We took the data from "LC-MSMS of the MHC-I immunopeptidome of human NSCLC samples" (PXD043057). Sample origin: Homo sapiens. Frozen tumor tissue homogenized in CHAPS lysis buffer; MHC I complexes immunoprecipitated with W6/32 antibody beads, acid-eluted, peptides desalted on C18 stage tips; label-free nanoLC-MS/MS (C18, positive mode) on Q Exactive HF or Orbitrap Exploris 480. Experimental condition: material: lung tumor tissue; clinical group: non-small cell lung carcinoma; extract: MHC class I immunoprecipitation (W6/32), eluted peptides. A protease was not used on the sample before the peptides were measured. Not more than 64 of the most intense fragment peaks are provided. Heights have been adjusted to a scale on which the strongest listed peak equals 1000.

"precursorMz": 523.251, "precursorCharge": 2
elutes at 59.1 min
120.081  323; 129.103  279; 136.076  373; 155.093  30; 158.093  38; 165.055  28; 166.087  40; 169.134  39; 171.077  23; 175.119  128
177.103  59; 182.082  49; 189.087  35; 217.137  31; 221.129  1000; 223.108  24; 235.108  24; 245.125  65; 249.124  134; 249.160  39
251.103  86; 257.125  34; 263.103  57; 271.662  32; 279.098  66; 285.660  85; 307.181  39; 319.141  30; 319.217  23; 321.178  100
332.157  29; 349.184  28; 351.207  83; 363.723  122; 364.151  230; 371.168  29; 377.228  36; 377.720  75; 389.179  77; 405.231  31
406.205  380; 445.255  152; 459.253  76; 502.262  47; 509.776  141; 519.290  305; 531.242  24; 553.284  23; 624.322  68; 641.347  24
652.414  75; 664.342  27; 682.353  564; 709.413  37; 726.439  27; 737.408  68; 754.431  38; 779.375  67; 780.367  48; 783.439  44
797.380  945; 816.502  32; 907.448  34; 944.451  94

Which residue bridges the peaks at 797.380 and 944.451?
With a residue mass of 147.068, phenylalanine (F) matches the gap of 147.071.

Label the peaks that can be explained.
y1 +R (175.119), y3 +SS (349.184), y4 +G (406.205), y5 +I (519.290), y6 +Y (682.353), y7 +D (797.380), y8 +F (944.451), b2 +TF (249.124), b3 +D (364.151), y1-NH3 (158.093), y2-NH3 (245.125), y3-NH3 (332.157), y4-NH3 (389.179), y5-NH3 (502.262), y6-H2O (664.342), y7-H2O (779.375), a2 (221.129), FD-CO internal (235.108), DY-CO internal (251.103), FD internal (263.103), DY internal (279.098), Imm-F (120.081), Imm-Y (136.076)

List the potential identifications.
* TFDYIGSSR (confidence 99%)